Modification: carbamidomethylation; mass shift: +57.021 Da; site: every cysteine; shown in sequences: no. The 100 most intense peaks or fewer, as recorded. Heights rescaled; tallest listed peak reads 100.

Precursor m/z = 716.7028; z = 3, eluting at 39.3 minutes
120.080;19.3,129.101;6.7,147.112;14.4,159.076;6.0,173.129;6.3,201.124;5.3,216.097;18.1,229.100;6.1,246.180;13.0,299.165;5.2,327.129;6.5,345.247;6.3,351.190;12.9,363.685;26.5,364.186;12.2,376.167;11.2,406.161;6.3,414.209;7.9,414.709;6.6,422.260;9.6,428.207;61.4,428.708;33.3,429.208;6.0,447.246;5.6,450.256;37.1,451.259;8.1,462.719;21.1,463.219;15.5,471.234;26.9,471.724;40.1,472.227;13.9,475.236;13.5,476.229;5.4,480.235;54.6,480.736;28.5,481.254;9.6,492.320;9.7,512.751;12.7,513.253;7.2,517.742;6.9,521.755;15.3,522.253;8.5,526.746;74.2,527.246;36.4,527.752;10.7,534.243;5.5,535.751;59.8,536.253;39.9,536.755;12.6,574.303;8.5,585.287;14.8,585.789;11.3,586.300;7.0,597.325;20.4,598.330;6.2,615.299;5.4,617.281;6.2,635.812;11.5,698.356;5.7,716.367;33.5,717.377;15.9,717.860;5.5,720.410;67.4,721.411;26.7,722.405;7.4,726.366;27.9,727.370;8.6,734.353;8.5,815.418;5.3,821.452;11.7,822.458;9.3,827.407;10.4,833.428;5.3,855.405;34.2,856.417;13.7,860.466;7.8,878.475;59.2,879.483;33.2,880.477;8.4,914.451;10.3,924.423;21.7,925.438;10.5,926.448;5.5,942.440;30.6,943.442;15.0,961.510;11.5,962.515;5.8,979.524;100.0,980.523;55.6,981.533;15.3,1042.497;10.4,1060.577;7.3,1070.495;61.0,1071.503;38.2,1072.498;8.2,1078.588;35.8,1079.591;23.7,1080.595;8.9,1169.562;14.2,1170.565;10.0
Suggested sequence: RGHVFEESQVTGTPMFVVK
Estimated probability: 0.99
Mods: none
Precursor mass error: +1.5 ppm
Share of listed intensity explained: 81%
Bond coverage: 15 of 18
Protein: Elongation factor 2 (eef-2, P29691)
Residues: 761-779
Protein's organism: Caenorhabditis elegans
Observed mass: 2147.087 Da
Order taken from the database: R1-H3, P14-M15
Fragment assignments: 979.524 (y_9); 526.746 (b_9-H2O^2); 720.410 (y_6); 428.207 (b_7^2); 1070.495 (b_9); 535.751 (b_9^2); 878.475 (y_8); 980.523 (y_9 13C); 471.724 (b_8^2); 536.253 (b_9^2 13C); 1071.503 (b_9 13C); 450.256 (b_4); 527.246 (b_9-H2O^2 13C); 1078.588 (y_10); 855.405 (b_7); 428.708 (b_7^2 13C); 879.483 (y_8 13C); 942.440 (b_8); 726.366 (b_6); 721.411 (y_6 13C); 363.685 (b_6^2); 1079.591 (y_10 13C); 924.423 (b_8-H2O); 462.719 (b_8-H2O^2); 597.325 (b_5); 120.080 (imm F); 216.097 (int(SQ)); 463.219 (b_8-H2O^2 13C); 981.533 (y_9 13C2); 943.442 (b_8 13C); 585.287 (b_10^2); 147.112 (y_1); 1169.562 (b_10); 472.227 (b_8^2 13C); 475.236 (int(PMFV)); 246.180 (y_2); 351.190 (b_3); 536.755 (b_9^2 13C2); 364.186 (b_6^2 13C); 821.452 (y_7); 961.510 (y_9-H2O); 635.812 (b_11^2); 585.789 (b_10^2 13C); 376.167 (int(PMF)); 527.752 (b_9-H2O^2 13C2); 827.407 (a_7); 1042.497 (a_9); 1170.565 (b_10 13C); 492.320 (y_4); 481.254 (y_9-H2O^2); 422.260 (a_4); 822.458 (y_7 13C); 1080.595 (y_10 13C2); 727.370 (b_6 13C); 574.303 (int(PMFVV)); 1072.498 (b_9 13C2); 451.259 (b_4 13C); 860.466 (y_8-H2O); 1060.577 (y_10-H2O); 129.101 (y_1-H2O); 173.129 (y_3^2); 345.247 (y_3); 406.161 (int(FEE)); 598.330 (b_5 13C); 229.100 (int(PM)); 159.076 (int(TG)); 429.208 (b_7^2 13C2); 962.515 (y_9-H2O 13C); 201.124 (int(VT)); 299.165 (b_5^2)

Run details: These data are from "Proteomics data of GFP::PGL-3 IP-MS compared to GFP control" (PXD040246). The sample was obtained from Caenorhabditis elegans. Sample details: material: embryos; treatment: heat stress (26 °C); extract: GFP-Trap immunoprecipitation. Digestion was done with trypsin. Tandem mass spectra were obtained on Orbitrap Exploris 480 by means of HCD fragmentation.